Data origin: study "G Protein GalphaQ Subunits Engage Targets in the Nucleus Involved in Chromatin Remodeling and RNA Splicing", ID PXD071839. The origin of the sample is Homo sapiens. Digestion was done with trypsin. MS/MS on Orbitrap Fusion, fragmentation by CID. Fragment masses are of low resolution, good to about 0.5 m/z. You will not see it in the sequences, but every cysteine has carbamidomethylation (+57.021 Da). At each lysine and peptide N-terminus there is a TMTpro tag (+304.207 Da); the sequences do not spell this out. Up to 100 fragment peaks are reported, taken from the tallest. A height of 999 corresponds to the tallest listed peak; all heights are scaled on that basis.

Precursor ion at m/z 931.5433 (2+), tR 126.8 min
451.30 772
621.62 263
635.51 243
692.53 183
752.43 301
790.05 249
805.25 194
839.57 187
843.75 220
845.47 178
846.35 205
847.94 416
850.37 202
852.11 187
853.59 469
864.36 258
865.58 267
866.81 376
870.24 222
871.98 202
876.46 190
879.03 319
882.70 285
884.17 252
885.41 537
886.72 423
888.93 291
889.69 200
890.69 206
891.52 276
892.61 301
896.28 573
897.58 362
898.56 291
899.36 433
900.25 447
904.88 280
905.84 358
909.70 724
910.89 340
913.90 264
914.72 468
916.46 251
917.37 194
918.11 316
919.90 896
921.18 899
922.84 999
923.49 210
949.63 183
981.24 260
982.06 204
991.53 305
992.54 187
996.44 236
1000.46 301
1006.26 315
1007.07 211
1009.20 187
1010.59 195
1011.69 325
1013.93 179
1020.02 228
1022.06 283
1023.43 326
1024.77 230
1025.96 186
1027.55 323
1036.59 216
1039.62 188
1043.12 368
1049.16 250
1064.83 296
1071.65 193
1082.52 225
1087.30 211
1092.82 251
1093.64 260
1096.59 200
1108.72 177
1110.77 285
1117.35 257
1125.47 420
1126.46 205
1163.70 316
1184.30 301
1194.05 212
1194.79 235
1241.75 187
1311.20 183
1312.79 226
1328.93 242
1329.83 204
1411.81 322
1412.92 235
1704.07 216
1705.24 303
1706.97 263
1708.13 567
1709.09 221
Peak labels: y1 +K 451.30, y3 +AV 621.62, y4 +M 752.43, y5 +T 853.59, y7 +GL 1023.43, y10 +TGF 1328.93, b4 635.51, b5 +G 692.53, b6 +F 839.57, b7 +G 896.28, b9 +LT 1110.77, b10 +M 1241.75, b11 +A 1312.79, b12 +V 1411.81, b8-H2O 991.53, p-H2O^2+ 922.84, b8-H2O isotope 992.54, y10 isotope 1329.83, b12 isotope 1412.92
Likeliest peptide: TGATGFGLTMAVK 0.99
Modified residues: only the fixed ones
Formula: C71[13C]14H142N16[15N]4O23S
Mass error: +4.9 ppm
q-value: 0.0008
Protein match: Isoform 3 of Zinc finger CCCH-type antiviral protein 1 (ZC3HAV1, Q7Z2W4-3)
Protein positions: 524-536
Neutral mass: 1861.072 Da
Residues whose order the peaks leave open: T1-A3